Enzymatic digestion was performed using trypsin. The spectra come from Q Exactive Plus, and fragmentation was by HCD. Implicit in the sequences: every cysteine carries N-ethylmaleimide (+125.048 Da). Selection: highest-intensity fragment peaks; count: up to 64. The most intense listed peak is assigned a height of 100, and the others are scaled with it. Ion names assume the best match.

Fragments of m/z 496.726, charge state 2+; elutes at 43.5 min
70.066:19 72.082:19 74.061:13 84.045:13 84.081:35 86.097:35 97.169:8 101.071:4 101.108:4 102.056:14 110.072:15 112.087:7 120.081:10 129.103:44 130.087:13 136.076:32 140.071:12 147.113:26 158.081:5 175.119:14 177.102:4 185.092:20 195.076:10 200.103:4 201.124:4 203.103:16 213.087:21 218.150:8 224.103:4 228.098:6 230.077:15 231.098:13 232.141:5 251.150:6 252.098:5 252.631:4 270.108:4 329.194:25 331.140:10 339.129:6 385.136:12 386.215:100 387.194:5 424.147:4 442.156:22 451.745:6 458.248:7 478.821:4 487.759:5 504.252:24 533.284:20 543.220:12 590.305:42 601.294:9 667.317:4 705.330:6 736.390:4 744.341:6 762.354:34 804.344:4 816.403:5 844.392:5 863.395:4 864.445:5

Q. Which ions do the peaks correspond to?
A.
175.119: y1
232.141: y2
329.194: y3
386.215: y4
533.284: y5
590.305: y6
705.330: y7
762.354: y8
863.395: y9
231.098: b2
213.087: b2-H2O
270.108: b3-H2O
385.136: b4-H2O
442.156: b5-H2O
102.056: a1
203.103: a2
230.077: internal GN(deam)G
70.066: imm(P)
74.061: imm(T)
84.045: imm(E-H2O)
112.087: imm(R-NH3)
120.081: imm(F)

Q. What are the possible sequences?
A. ETGN(deam)GFGPGR - firm

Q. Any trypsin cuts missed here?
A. No missed sites.

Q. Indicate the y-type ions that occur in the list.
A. y1, y2, y3, y4, y5, y6, y7, y8 and y9.

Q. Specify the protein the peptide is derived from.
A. 205 kDa microtubule-associated protein (Map205, P23226), residues 86 to 95.